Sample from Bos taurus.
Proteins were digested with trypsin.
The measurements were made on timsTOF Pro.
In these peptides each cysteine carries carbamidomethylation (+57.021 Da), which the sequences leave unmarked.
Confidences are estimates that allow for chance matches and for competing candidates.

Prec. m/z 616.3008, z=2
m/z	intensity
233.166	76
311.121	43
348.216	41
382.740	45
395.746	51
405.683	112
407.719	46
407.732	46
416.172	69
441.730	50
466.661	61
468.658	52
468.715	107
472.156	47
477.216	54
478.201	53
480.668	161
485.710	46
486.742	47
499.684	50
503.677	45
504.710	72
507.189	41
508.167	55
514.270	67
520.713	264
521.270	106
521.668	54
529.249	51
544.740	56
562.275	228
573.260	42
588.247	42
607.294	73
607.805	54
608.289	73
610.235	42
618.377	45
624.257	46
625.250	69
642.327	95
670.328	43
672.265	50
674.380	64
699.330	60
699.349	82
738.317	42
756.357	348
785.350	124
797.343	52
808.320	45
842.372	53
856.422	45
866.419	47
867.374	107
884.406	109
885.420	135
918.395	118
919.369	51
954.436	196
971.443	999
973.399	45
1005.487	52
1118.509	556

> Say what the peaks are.
233.166 (a2) | 416.172 (int(DVSN)) | 477.216 (y9-H2O²⁺) | 562.275 (y5) | 607.294 (precursor-H2O²⁺) | 642.327 (a6) | 670.328 (b6) | 699.349 (y6) | 756.357 (y7) | 785.350 (b7) | 866.419 (b8-H2O) | 867.374 (b8-NH3) | 884.406 (y8) | 954.436 (b9-NH3) | 971.443 (b9) | 1118.509 (y10)

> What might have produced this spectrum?
1) LFSQGHDVSNK [99%]

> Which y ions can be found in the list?
y5, y6, y7, y8 and y10.

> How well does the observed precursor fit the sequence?
From the calculated m/z, 616.3069, an error of -9.9 ppm follows.

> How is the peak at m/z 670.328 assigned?
m/z 670.328: b6, the first 6 residues (LFSQGH), charge 1+.

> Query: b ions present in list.
b6, b7 and b9.